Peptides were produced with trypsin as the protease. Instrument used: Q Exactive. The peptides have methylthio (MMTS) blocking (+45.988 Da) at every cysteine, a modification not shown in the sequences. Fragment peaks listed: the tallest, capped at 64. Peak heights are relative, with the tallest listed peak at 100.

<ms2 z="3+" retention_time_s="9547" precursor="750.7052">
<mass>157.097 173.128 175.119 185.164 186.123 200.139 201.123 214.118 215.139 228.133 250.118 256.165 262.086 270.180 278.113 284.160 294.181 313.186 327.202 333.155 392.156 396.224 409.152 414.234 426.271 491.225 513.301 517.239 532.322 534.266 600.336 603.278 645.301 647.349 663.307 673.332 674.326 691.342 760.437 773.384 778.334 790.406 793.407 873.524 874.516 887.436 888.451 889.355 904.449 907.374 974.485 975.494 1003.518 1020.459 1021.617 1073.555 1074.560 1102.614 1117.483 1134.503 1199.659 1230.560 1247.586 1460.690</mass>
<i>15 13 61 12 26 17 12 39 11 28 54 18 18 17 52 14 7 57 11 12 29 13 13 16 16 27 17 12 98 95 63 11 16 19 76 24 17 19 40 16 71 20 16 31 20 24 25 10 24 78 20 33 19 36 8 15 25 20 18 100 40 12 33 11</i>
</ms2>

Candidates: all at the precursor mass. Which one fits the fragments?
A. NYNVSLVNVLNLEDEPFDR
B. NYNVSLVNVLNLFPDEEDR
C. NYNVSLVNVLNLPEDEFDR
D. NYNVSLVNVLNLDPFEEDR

Option A. Matches (b and y ions) = 16 for A, 13 for B, 13 for C and 13 for D.

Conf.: very high, 99%
What each peak is: y(9)+ (1134.503) | y(4)+ (534.266) | y(7)+ (907.374) | y(5)+ (663.307) | y(6)+ (778.334) | y(1)+ (175.119) | internal-VNV (313.186) | a(2)+ (250.118) | b(2)+ (278.113) | internal-NV (214.118) | y(8)+ (1020.459) | y(10)+ (1247.586) | b(3)+ (392.156) | internal-LN (228.133) | b(4)+ (491.225) | internal-NV-CO (186.123) | b(8)+ (904.449) | b(6)-H2O+ (673.332) | b(7)+ (790.406) | b(9)+ (1003.518) | b(6)+ (691.342) | y(9)-NH3+ (1117.483) | internal-LN-CO (200.139) | internal-LVNV (426.271) | y(5)-H2O+ (645.301) | internal-NVSL (414.234) | b(7)-NH3+ (773.384) | internal-SL-CO (173.128) | internal-SL (201.123) | y(4)-NH3+ (517.239) | y(10)-NH3+ (1230.560) | y(12)+ (1460.690) | internal-LVN (327.202)
Likely also present: AFNM(ox)FILDPIFR, charge 2, m/z 750.39; its peaks: b(3)+ (333.155) | y(4)+ (532.322) | y(5)+ (647.349) | y(6)+ (760.437)